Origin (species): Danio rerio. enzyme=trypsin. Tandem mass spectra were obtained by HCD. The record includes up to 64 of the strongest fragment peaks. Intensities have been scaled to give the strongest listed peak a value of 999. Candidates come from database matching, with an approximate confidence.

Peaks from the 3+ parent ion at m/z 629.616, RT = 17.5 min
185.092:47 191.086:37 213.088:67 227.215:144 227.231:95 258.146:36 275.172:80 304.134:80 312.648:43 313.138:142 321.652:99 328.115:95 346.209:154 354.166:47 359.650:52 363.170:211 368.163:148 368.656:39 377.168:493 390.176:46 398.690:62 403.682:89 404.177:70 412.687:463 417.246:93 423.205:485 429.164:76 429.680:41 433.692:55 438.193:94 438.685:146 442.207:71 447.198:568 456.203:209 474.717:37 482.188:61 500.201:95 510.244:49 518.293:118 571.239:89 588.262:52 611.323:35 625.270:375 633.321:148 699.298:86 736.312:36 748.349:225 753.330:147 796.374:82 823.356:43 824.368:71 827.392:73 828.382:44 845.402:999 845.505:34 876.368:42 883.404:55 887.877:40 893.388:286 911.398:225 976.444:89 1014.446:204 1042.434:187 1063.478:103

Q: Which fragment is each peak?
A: internal PD-CO 185.092; internal PD 213.088; y2-NH3 258.146; y2 275.172; b5-H2O^2 304.134; b5^2 313.138; internal PDD 328.115; y3 346.209; b6-H2O^2 368.163; b6-NH3^2 368.656; b6^2 377.168; b7-H2O^2 403.682; b7-NH3^2 404.177; b7^2 412.687; y4 417.246; internal PDDT 429.164; b8-H2O^2 447.198; b8^2 456.203; internal PDDTA 500.201; b4 510.244; y5 518.293; internal PDDTAA 571.239; b5 625.270; y6 633.321; y7 748.349; b6 753.330; a7 796.374; b7 824.368; y8-H2O 827.392; y8-NH3 828.382; y8 845.402; a8 883.404; b8-H2O 893.388; b8 911.398; y9 976.444; a9 1014.446; b9 1042.434; y10 1063.478

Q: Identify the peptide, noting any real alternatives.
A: ERHSDQASMPDDTAAQK - 98%

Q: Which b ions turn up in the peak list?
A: b4, b5, b6, b7, b8 and b9.